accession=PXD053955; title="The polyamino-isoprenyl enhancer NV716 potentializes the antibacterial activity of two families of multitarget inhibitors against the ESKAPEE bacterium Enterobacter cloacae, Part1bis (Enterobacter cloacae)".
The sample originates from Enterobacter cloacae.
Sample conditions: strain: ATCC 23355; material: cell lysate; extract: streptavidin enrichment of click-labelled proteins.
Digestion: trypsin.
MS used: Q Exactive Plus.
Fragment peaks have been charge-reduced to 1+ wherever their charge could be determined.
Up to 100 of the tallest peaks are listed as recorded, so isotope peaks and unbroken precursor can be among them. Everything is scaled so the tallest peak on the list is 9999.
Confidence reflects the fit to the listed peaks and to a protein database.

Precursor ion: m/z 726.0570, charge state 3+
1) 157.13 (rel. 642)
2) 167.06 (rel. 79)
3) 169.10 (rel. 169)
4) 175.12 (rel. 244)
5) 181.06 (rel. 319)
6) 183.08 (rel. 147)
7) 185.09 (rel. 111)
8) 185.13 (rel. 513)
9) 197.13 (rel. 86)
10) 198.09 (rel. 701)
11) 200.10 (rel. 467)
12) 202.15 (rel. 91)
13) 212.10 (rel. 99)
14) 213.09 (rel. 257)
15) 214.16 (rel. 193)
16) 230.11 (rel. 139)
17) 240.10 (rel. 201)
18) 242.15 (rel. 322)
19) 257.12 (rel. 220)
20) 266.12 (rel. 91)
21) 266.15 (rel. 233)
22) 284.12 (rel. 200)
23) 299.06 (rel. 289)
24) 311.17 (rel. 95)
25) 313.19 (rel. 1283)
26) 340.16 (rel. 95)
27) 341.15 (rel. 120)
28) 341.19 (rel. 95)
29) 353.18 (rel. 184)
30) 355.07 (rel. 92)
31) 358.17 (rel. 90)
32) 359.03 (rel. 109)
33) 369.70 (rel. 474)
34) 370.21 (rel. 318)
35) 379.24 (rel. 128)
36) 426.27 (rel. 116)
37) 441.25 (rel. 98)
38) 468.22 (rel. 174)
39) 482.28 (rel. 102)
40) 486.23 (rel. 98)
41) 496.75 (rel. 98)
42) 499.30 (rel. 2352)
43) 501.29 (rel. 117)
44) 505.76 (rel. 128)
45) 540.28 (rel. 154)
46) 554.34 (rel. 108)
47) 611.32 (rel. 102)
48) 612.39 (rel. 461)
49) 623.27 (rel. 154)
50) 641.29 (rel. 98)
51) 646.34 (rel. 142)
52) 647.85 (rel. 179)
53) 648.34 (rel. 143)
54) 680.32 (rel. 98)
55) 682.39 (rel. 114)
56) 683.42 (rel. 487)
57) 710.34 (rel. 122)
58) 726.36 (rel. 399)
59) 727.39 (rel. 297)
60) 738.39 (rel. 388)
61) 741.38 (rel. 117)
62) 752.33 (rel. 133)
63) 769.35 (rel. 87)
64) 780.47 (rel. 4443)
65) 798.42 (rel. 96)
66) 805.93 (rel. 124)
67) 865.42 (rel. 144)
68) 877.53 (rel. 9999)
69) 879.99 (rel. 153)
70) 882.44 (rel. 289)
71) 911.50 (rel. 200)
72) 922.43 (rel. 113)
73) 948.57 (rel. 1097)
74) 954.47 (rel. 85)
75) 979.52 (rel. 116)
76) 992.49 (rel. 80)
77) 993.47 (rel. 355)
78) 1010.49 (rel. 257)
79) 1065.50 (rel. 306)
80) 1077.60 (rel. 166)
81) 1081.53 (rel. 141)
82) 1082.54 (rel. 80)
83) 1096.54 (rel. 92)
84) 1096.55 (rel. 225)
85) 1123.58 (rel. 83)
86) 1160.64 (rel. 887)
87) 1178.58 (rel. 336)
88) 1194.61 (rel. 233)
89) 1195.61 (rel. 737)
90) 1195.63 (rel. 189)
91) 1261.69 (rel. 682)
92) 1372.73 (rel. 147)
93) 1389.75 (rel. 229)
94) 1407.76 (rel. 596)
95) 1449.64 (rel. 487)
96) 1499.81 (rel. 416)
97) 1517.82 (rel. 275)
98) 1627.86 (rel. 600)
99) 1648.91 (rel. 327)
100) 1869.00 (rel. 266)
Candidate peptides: no reliable match
Measured neutral mass: 2175.149 Da